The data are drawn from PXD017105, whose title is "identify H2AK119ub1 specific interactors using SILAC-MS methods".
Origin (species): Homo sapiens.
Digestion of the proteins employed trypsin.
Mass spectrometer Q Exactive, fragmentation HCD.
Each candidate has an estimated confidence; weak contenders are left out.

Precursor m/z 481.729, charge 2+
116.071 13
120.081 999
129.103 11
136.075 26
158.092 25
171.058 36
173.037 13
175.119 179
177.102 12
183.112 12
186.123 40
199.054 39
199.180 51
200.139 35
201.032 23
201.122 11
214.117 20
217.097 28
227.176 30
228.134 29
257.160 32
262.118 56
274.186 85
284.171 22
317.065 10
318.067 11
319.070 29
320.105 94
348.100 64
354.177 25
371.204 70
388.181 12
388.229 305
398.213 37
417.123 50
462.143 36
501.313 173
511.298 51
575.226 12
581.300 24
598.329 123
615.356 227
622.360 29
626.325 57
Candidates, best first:
* C(+39.99)GFNINVR - 75%
Ions assigned: imm(F) = 120.08 | y1-NH3 = 158.09 | a2 = 173.04 | y1 = 175.12 | int NV-CO = 186.12 | int NI-CO = 200.14 | b2 = 201.03 | int NV = 214.12 | int NI = 228.13 | y2-NH3 = 257.16 | int FN = 262.12 | y2 = 274.19 | a3 = 320.11 | b3 = 348.10 | y3-NH3 = 371.20 | y3 = 388.23 | b4 = 462.14 | y4 = 501.31 | b5 = 575.23 | y5-NH3 = 598.33 | y5 = 615.36